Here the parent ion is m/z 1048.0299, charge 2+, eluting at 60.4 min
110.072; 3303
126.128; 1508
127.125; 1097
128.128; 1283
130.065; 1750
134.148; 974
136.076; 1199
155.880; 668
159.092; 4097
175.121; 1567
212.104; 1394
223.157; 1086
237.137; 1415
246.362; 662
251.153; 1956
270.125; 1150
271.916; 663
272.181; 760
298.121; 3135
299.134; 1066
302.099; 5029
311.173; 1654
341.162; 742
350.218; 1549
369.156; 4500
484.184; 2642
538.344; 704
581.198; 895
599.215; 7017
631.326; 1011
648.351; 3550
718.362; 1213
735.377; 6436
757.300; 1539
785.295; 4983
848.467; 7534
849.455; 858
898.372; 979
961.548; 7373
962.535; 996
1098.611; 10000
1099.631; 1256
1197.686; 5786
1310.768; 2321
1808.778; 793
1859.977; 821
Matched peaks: y1 +R 175.121; y5 648.351; y6 +S 735.377; y7 +I 848.467; y8 +L 961.548; y9 +H 1098.611; y10 +V 1197.686; y11 +L 1310.768; b2 +Q[-17.0265]W 298.121; b3 +A 369.156; b4 +D 484.184; b5 +D 599.215; b6 +W 785.295; b7 +L 898.372; y5-NH3 631.326; y6-NH3 718.362; b5-H2O 581.198; a2 270.125; a3 341.162; a6 757.300; int PN 212.104; int HL-CO 223.157; int VH 237.137; int HL 251.153; int ADD 302.099; int PNV 311.173; immonium H 110.072; immonium Y 136.076; immonium W 159.092
Sequence: Q[-17.0265]WADDWLVHLISPNVYR (favoured, 70%); or another sequence or form (outside chance, 30%)

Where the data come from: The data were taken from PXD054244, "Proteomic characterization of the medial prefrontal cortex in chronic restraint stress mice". The sample was obtained from Mus musculus. Enzyme used for proteolysis: trypsin. The instrument used was Orbitrap Fusion Lumos.